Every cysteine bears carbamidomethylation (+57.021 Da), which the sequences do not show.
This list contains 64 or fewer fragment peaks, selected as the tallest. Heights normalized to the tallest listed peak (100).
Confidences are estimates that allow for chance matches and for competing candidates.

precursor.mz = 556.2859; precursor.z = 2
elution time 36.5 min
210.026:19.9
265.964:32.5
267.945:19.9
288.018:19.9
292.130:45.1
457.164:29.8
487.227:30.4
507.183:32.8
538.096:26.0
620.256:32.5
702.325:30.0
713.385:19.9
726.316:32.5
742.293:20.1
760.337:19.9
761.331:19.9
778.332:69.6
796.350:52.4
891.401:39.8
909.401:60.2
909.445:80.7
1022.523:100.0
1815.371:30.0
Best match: YQSSTASALIA
ID confidence: 0.90
Precursor mass error: +1.4 ppm; Share of listed intensity explained: 44%; Backbone bonds with an ion: 4 of 10; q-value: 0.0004; Residues the ladder does not order: Y1-Q2, S3-A8
Peak identities:
b2: 292.130
b8: 796.350
b9: 909.445
b10: 1022.523
b6-H2O: 620.256
b8-H2O: 778.332

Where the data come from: The digest was prepared with trypsin.